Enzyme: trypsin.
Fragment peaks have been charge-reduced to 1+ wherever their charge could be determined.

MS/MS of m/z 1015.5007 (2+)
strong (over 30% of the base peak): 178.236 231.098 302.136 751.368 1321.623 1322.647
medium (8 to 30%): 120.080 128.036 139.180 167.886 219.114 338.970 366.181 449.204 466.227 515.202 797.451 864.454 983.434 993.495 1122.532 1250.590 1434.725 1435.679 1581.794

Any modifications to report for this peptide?
Nope.

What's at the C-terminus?
The residue is lysine (K).

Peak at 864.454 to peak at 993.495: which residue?
Measured gap 129.041 versus residue mass 129.043: a match to glutamate (E).

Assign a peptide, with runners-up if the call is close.
TEAFFIAQEEIGIDSMTK
Reliability: high

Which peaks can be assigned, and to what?
* 466.227 = y4
* 751.368 = y7
* 864.454 = y8
* 993.495 = y9
* 1122.532 = y10
* 1250.590 = y11
* 1321.623 = y12
* 1434.725 = y13
* 1581.794 = y14
* 231.098 = b2
* 302.136 = b3
* 449.204 = b4
* 219.114 = AF internal
* 366.181 = AFF internal
* 120.080 = imm. F

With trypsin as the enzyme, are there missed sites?
Count: 0.

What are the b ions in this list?
b2, b3 and b4.

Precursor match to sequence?
Computed m/z 1015.4930, giving +7.6 ppm error.

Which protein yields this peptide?
V-type proton ATPase subunit a (LOC113500605, A0A7E5W9D6, Trichoplusia ni), residues 135 to 152.